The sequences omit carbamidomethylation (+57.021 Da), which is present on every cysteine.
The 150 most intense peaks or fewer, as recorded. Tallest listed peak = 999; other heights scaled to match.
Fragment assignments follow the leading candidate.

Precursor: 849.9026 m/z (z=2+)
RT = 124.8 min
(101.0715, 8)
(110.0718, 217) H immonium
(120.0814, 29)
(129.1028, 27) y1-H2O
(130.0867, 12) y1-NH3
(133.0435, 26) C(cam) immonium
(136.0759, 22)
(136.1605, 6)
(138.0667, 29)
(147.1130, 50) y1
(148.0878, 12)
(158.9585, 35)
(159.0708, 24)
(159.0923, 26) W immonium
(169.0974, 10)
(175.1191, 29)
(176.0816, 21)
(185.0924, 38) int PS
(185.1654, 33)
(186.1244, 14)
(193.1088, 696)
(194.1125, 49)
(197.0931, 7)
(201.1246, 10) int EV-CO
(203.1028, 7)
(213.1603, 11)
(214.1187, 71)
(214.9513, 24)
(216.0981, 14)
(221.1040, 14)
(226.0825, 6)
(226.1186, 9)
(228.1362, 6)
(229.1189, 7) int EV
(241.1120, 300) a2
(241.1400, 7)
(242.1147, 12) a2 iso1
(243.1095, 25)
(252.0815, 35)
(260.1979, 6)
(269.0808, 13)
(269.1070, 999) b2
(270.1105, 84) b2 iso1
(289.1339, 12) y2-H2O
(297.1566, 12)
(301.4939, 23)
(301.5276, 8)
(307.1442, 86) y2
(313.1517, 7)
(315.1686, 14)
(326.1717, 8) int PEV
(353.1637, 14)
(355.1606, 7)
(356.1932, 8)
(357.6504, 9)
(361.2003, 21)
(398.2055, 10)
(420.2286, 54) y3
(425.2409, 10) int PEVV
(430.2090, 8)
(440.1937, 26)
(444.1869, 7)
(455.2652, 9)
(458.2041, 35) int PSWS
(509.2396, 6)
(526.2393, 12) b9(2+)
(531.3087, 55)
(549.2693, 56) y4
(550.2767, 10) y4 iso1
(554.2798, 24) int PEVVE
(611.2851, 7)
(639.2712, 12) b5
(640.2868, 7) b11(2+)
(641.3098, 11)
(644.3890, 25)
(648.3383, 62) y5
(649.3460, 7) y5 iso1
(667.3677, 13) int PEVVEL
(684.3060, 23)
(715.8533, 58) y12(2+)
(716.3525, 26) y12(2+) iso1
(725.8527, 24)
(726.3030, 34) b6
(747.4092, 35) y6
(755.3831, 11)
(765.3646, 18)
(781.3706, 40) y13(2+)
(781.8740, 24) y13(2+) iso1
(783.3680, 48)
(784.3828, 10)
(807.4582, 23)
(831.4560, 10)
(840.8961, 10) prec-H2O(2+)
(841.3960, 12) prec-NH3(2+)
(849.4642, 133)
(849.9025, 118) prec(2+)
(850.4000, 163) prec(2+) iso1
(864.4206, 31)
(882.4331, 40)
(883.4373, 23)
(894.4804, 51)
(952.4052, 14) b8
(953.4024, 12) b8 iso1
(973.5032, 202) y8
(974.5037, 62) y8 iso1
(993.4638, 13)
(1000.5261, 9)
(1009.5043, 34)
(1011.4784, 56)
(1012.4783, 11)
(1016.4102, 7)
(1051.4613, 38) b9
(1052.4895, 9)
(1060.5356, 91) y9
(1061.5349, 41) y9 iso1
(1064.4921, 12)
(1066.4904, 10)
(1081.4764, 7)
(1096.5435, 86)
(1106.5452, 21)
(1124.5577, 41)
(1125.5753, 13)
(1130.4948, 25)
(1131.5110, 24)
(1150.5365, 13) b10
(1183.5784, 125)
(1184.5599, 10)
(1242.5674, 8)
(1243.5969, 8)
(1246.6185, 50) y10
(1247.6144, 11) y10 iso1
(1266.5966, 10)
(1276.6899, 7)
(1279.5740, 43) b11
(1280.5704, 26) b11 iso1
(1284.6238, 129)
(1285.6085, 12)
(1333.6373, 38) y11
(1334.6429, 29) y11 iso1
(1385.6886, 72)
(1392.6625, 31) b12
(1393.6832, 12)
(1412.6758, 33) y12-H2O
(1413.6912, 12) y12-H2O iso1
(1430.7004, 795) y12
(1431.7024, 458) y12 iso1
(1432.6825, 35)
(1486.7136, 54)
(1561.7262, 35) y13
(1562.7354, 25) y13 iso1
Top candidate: HMPSWSPEVVELCK (prob. 99%)
PTMs: only the fixed ones; Calculated mass: 1697.7905 Da; Precursor mass error: +0.1 ppm; Intensity explained: 63%; Taxon: Gallus gallus; Stretches of unproven order: P7-E8

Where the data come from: Recorded for this sample: organism: Gallus gallus; fraction: high-pH fraction 7. The proteins were cleaved with trypsin. For these measurements the instrument was Q Exactive and fragmentation was done by HCD.